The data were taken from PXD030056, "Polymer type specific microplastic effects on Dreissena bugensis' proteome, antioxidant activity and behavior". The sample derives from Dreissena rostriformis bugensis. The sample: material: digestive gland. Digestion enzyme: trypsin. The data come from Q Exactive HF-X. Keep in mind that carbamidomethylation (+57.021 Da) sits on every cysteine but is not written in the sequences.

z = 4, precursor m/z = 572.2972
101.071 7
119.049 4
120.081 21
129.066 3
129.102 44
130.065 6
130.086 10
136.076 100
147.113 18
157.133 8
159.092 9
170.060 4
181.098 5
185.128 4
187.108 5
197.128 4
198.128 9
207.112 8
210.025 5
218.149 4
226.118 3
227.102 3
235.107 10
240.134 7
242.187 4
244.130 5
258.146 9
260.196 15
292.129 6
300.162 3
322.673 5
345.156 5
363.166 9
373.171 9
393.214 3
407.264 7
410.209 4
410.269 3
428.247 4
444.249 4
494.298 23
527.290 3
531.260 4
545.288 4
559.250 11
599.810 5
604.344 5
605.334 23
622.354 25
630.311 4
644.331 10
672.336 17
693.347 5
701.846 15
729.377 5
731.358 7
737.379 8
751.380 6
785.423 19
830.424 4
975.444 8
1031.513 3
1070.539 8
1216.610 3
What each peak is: y1 +K at 147.113, y2 +I at 260.196, y3 +F at 407.264, y4 +S at 494.298, y5 +Q at 622.354, y6 +Y at 785.423, y6²⁺ at 393.214, y9 +ADV at 1070.539, b2 +KE at 258.146, b3 +D at 373.171, b4 +W at 559.250, b5 +L at 672.336, b8 +TSD at 975.444, b10 +KL at 1216.610, b11²⁺ +A at 644.331, b12²⁺ +D at 701.846, b13²⁺ +V at 751.380, y1-H2O at 129.102, y1-NH3 at 130.086, y2-H2O at 242.187, y5-H2O at 604.344, y5-NH3 at 605.334, b2-H2O at 240.134, b10-H2O²⁺ at 599.810, int(LA-CO) at 157.133, int(LA) at 185.128, int(SF-CO) at 207.112, int(SF) at 235.107, int(DK) at 244.130, int(YQ) at 292.129, int(QSF-H2O) at 345.156, int(QSF) at 363.166, int(DKLA) at 428.247, Imm-Q at 101.071, Imm-F at 120.081, Imm-Y at 136.076, Imm-W at 159.092
Call: KEDWLTSDKLADVYQSFIK [0.99]
Mods: none; Elemental formula: C105H160N24O33; Error: +0.8 ppm; Share of listed intensity explained: 80%; Backbone bonds with an ion: 14 of 18